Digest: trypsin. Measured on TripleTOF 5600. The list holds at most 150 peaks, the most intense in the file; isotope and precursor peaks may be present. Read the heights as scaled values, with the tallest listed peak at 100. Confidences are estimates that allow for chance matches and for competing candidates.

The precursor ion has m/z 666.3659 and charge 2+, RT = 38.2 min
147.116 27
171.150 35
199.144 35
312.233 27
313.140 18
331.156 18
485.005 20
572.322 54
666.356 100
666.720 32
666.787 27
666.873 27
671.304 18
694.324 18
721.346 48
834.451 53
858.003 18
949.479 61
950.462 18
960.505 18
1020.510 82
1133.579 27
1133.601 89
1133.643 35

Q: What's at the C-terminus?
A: Lysine, written K.

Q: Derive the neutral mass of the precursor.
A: Using (m/z − 1.00728) × 2, the mass is 1330.717 Da.

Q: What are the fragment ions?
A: y1 147.12, a2 171.15, b2 199.14, b3 312.23, y6 721.35, y7 834.45, y8 949.48, y9 1020.51, y10 1133.58

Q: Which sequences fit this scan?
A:
  VVLADINESMLK [99%]